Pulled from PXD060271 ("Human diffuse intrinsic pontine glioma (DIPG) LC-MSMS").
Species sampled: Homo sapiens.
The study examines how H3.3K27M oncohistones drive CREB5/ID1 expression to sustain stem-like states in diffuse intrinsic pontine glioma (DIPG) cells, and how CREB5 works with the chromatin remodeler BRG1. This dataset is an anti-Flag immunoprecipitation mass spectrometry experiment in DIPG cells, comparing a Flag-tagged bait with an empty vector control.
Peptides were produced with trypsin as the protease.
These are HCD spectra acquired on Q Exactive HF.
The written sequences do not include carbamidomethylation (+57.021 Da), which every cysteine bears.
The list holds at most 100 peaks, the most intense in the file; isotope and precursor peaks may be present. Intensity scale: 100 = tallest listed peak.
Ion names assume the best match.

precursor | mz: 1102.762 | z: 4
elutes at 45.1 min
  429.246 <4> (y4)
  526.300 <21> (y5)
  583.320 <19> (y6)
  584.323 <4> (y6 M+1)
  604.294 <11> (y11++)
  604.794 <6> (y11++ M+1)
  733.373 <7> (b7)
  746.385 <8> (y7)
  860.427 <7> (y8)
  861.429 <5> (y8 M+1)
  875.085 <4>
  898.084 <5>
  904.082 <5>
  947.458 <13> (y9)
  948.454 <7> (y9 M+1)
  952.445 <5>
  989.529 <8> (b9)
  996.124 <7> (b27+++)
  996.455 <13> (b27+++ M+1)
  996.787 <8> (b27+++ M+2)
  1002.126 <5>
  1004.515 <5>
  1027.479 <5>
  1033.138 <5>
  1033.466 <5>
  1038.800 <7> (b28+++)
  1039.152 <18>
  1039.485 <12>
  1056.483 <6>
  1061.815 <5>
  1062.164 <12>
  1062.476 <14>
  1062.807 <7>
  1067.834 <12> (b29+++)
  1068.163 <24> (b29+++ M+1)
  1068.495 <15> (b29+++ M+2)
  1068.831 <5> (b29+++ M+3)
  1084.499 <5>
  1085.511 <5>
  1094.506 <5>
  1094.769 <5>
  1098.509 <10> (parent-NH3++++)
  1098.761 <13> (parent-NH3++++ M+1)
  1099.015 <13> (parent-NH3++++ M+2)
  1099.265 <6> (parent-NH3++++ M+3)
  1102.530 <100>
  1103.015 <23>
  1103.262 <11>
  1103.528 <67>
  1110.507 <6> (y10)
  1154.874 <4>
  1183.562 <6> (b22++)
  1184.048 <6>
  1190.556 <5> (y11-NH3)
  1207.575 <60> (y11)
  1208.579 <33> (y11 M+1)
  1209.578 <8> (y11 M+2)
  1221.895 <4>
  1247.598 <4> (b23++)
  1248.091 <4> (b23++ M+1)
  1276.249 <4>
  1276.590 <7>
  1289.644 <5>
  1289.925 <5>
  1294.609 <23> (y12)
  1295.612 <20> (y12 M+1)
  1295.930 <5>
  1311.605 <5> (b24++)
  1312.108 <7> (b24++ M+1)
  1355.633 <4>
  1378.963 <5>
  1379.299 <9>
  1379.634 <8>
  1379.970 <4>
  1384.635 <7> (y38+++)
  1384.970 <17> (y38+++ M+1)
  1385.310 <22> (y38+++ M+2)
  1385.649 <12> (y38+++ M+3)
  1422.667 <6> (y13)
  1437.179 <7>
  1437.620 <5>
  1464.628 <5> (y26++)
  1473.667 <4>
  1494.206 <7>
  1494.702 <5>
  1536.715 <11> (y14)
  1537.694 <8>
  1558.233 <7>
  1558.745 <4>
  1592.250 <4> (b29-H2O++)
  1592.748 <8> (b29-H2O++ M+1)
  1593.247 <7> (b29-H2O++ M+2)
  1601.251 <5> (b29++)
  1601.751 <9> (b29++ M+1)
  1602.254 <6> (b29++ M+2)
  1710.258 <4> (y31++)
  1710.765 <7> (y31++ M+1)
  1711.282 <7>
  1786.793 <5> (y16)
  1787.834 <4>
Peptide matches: {"KQPHGGQQKPSYGSGYQSHQGQQQSYNQSPYSNYGPPQGK": 0.99}
Elemental formula: C190H275N59O64
Theoretical neutral mass: 4407.0078 Da
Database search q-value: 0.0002
From protein: Interleukin enhancer-binding factor 3 (ILF3, Q12906)
Neutral mass: 4407.019 Da
Order not shown by the fragments: K1-Q2, P3-Q7, Q8-K9, P10-S14, G15-Q22, S25-Y26, P37-K40